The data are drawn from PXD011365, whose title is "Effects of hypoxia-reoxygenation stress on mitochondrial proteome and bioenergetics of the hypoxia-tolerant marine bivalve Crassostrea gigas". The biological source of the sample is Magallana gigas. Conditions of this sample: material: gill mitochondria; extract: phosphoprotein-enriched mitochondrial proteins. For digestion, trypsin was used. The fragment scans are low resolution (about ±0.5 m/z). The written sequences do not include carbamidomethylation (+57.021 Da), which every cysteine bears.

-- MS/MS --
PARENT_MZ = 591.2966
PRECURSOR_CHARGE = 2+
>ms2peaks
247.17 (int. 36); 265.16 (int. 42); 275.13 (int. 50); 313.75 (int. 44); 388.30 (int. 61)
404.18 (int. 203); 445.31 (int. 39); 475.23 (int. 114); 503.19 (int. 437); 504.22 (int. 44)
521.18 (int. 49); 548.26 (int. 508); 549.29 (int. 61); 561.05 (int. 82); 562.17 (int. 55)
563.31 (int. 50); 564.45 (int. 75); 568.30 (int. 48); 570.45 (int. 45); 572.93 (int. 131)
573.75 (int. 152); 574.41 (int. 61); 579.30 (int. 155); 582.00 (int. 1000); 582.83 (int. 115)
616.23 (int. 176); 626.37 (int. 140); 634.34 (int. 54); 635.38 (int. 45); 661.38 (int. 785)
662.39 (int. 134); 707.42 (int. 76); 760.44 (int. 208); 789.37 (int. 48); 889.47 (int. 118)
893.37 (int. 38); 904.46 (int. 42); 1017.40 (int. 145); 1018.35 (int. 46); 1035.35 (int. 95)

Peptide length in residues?
Number of residues: 9.

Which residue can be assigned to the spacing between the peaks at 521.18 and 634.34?
For a gap of 113.16, the match is leucine or isoleucine (L/I), with residue mass 113.08.

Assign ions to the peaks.
388.30  y3
548.26  y4
661.38  y5
760.44  y6
889.47  y7
445.31  y7^2
521.18  b4
634.34  b5
1035.35  b8
275.13  b2-H2O
404.18  b3-H2O
503.19  b4-H2O
616.23  b5-H2O
904.46  b7-H2O
1017.40  b8-H2O
265.16  a2
582.00  precursor-H2O^2
549.29  y4+i
662.39  y5+i
1018.35  b8-H2O+i

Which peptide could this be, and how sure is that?
1. EYEVLCQIK (99%)

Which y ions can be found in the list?
y3, y4, y5, y6 and y7.